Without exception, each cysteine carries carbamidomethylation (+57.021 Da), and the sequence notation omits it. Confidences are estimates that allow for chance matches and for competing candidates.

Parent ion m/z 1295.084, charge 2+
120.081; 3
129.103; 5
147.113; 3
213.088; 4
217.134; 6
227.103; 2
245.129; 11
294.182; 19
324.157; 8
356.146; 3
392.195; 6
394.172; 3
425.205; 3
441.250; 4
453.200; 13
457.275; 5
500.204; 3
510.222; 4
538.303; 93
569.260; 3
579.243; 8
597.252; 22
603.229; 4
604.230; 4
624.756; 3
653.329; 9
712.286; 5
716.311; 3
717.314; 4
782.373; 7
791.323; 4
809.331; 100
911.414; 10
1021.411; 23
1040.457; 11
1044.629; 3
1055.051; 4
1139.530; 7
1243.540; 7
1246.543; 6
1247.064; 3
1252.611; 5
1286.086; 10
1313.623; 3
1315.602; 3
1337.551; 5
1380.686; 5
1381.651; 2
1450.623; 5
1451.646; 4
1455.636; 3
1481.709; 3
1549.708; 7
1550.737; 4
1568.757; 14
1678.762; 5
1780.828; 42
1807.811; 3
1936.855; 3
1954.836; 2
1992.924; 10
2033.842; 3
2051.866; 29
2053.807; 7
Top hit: PPEEGSPDPDSTGALVEEEDPFFK (confident)
Modifications: none; Chemical formula: C114H165N25O44; Share of listed intensity explained: 88%; Protein: Pigment epithelium-derived factor (SERPINF1, P36955); Protein positions: 25-48; Species: Homo sapiens; Measured neutral mass: 2588.153 Da; Residues whose order the peaks leave open: P2-E3, P7-D8, P9-D10, G13-A14
Annotation: 120.08 is F immonium; 129.10 is y(1)-H2O; 147.11 is y(1); 213.09 is internal-PD; 217.13 is internal-PF-CO; 227.10 is internal-PE; 245.13 is internal-PF; 294.18 is y(2); 324.16 is b(3); 356.15 is internal-PEE; 392.20 is internal-PFF; 425.21 is a(4); 441.25 is y(3); 453.20 is b(4); 510.22 is b(5); 538.30 is y(4); 569.26 is a(6); 579.24 is b(6)-H2O; 597.25 is b(6); 653.33 is y(5); 782.37 is y(6); 791.32 is b(8)-H2O; 809.33 is b(8); 911.41 is y(7); 1021.41 is b(10); 1040.46 is y(8); 1139.53 is y(9); 1246.54 is y(23)²⁺; 1252.61 is y(10); 1286.09 is p-H2O²⁺; 1337.55 is b(14); 1380.69 is y(12); 1450.62 is b(15); 1481.71 is y(13); 1549.71 is b(16); 1550.74 is y(14)-H2O; 1568.76 is y(14); 1678.76 is b(17); 1780.83 is y(16); 1807.81 is b(18); 1936.86 is b(19); 1992.92 is y(18); 2033.84 is b(20)-H2O; 2051.87 is b(20)

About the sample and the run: Taxon: Homo sapiens. Precursor fragmentation: HCD.